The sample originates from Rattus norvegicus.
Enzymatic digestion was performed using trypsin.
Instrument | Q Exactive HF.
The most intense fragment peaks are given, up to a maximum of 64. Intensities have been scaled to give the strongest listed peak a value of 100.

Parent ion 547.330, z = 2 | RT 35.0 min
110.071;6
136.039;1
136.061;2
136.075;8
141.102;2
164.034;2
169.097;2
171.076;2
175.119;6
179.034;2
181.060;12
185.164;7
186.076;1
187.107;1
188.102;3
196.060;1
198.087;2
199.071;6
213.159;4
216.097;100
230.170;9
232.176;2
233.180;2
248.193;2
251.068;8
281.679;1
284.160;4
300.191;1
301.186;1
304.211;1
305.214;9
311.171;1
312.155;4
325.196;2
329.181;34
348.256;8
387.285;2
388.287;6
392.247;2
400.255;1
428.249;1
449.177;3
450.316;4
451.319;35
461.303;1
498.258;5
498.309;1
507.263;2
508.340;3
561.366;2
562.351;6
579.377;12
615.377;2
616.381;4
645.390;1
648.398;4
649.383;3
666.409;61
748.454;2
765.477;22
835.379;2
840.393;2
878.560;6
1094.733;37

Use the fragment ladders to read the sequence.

The precursor is at m/z 547.330, its charge is 2+, and its neutral mass is 1092.645 Da.

For the y series, read from the C-terminus and start from water plus a proton (19.018):
y1 451.319: +432.301 = K(+304.21)
y2 579.377: +128.058 = Q
y3 666.409: +87.032 = S
y4 765.477: +99.068 = V
y5 878.560: +113.083 = L/I
Taking the last y ion from MH+ leaves 215.09 = a gap consistent with N + T, or Q + S

In the b series, reading runs from the N-terminus and begins at a proton (1.007):
b2 216.097: +215.090 = a gap consistent with N + T, or Q + S
b3 329.181: +113.084 = L/I
b4 428.249: +99.068 = V
What is left from the last b ion to MH+ less water: 647.39 = an unread stretch

Reading, N- to C-terminus: <gap 215.090>LVSQK(tmtpro) (unresolved stretches are given as masses). Leu and Ile weigh the same, so both are written L.

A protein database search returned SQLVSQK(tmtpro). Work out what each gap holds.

SQ weighs 215.091, for the gap of 215.090.
Its calculated mass is 1092.646 Da, and the precursor gives 1092.645.

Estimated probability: 0.99
Annotation: 451.319: y1; 579.377: y2; 666.409: y3; 765.477: y4; 878.560: y5; 216.097: b2; 329.181: b3; 428.249: b4; 561.366: y2-H2O; 562.351: y2-NH3; 648.398: y3-H2O; 649.383: y3-NH3; 748.454: y4-NH3; 198.087: b2-H2O; 199.071: b2-NH3; 311.171: b3-H2O; 312.155: b3-NH3; 498.258: b5-NH3; 188.102: a2; 301.186: a3; 400.255: a4; 169.097: int(VS-H2O); 185.164: int(LV-CO); 187.107: int(VS); 213.159: int(LV); 300.191: int(LVS); 305.214: tag ion